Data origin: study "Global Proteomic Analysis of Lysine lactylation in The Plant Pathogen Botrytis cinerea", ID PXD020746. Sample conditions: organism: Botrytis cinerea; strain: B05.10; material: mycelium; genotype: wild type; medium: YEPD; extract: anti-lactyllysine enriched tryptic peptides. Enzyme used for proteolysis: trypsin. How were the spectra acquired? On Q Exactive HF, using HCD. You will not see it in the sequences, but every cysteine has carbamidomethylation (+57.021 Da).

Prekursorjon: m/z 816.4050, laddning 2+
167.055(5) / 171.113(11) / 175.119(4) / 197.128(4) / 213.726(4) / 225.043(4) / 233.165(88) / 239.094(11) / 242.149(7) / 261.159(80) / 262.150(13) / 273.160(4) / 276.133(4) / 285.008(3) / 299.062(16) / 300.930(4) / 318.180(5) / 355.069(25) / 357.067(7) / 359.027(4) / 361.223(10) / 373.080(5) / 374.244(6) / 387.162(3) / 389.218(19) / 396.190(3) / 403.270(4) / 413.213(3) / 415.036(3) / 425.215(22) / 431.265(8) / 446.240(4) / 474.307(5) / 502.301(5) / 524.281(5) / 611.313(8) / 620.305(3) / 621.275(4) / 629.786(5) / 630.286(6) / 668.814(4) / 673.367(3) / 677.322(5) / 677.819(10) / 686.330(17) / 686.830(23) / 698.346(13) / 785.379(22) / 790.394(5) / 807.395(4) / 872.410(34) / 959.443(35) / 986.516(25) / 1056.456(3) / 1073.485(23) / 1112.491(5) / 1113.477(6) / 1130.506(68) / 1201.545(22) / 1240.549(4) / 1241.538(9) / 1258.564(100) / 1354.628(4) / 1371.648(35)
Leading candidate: FIIGAGNSSSSSVYSR
Reliability: 99%
Mass error: +0.2 ppm
Order not shown by the fragments: F1-I2
Annotation:
167.055(5) [none] / 171.113(11) [int. IG] / 175.119(4) [y1] / 197.128(4) [none] / 213.726(4) [none] / 225.043(4) [none] / 233.165(88) [a2] / 239.094(11) [none] / 242.149(7) [int. IGA] / 261.159(80) [b2] / 262.150(13) [y2] / 273.160(4) [none] / 276.133(4) [none] / 285.008(3) [none] / 299.062(16) [none] / 300.930(4) [none] / 318.180(5) [none] / 355.069(25) [none] / 357.067(7) [none] / 359.027(4) [none] / 361.223(10) [none] / 373.080(5) [none] / 374.244(6) [b3] / 387.162(3) [none] / 389.218(19) [none] / 396.190(3) [none] / 403.270(4) [a4] / 413.213(3) [none] / 415.036(3) [none] / 425.215(22) [y3] / 431.265(8) [b4] / 446.240(4) [none] / 474.307(5) [a5] / 502.301(5) [b5] / 524.281(5) [y4] / 611.313(8) [y5] / 620.305(3) [none] / 621.275(4) [y13-NH3++] / 629.786(5) [y13++] / 630.286(6) [y13++ isotope] / 668.814(4) [none] / 673.367(3) [b7] / 677.322(5) [y14-H2O++] / 677.819(10) [y14-NH3++] / 686.330(17) [y14++] / 686.830(23) [y14++ isotope] / 698.346(13) [y6] / 785.379(22) [y7] / 790.394(5) [none] / 807.395(4) [p-H2O++] / 872.410(34) [y8] / 959.443(35) [y9] / 986.516(25) [none] / 1056.456(3) [y10-NH3] / 1073.485(23) [y10] / 1112.491(5) [y11-H2O] / 1113.477(6) [y11-NH3] / 1130.506(68) [y11] / 1201.545(22) [y12] / 1240.549(4) [y13-H2O] / 1241.538(9) [y13-NH3] / 1258.564(100) [y13] / 1354.628(4) [y14-NH3] / 1371.648(35) [y14]